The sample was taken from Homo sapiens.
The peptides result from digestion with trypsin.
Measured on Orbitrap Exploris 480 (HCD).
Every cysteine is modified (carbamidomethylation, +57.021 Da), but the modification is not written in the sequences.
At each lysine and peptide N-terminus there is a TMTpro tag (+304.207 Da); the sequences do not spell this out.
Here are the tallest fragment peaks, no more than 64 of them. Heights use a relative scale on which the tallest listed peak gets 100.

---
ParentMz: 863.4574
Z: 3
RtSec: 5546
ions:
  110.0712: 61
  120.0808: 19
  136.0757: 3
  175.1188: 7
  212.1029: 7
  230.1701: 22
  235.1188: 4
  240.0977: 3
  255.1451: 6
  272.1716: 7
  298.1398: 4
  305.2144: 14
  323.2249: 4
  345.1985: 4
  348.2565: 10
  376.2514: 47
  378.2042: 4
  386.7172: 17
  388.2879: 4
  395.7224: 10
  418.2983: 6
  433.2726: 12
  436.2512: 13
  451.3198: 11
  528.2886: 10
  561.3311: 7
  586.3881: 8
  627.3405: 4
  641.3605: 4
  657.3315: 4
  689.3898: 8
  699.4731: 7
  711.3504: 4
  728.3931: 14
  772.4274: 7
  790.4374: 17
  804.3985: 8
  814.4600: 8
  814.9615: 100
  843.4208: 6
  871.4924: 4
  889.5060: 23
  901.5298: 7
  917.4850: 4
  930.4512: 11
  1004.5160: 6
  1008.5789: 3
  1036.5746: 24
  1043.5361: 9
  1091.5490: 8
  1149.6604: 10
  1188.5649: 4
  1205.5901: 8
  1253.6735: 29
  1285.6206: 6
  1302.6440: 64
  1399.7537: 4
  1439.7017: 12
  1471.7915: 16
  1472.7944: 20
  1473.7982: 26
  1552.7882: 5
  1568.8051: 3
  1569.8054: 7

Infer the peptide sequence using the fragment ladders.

For the precursor at m/z 863.4574 in charge state 3+, the neutral mass is 2587.350 Da.

With water plus a proton (19.018) as the starting point, the y ladder from the C-terminus reads:
y1 175.1188: +156.1010 = R
y2 272.1716: +97.0528 = P
y4 528.2886: +256.1170 = tentatively Q + Q
y5 657.3315: +129.0429 = E
y6 804.3985: +147.0670 = F
y7 917.4850: +113.0865 = L/I
y8 1004.5160: +87.0310 = S
y9 1091.5490: +87.0330 = S
y10 1205.5901: +114.0411 = N
y11 1302.6440: +97.0539 = P
y12 1439.7017: +137.0577 = H
y13 1552.7882: +113.0865 = L/I
Delta mass, final y ion to intact peptide (MH+): 1035.57 = a gap (residues unknown)

b ladder as read from the N-terminus, with a proton (1.007) as the base:
b1 433.2726: +432.2653 = Q with the terminal +304.21
b2 561.3311: +128.0585 = Q
b3 689.3898: +128.0587 = Q
b4 790.4374: +101.0476 = T
b5 889.5060: +99.0686 = V
b6 1036.5746: +147.0686 = F
b7 1149.6604: +113.0858 = L/I

Together the steps give QQQTVFLHPNSSLFE[256.1170 Da]PR, with each open stretch written as its mass. L is written for L/I.

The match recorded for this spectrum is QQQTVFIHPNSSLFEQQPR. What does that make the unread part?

The gap of 256.1170 is QQ, calculated 256.117.
Calculated mass 2587.347 Da; observed 2587.350 Da.

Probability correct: 99%
Peak labels: {"y1": 175.1188, "y2": 272.1716, "y4": 528.2886, "y5": 657.3315, "y6": 804.3985, "y7": 917.4850, "y8": 1004.5160, "y9": 1091.5490, "y10": 1205.5901, "y11": 1302.6440, "y12": 1439.7017, "y13": 1552.7882, "b1": 433.2726, "b2": 561.3311, "b3": 689.3898, "b4": 790.4374, "b5": 889.5060, "b6": 1036.5746, "b7": 1149.6604, "y2-NH3": 255.1451, "y10-NH3": 1188.5649, "y11-NH3": 1285.6206, "y12-H2O++": 711.3504, "b4-H2O": 772.4274, "b5-H2O": 871.4924, "a6": 1008.5789, "int PN": 212.1029, "int HP": 235.1188, "H immonium": 110.0712, "F immonium": 120.0808, "cleaved tag": 305.2144}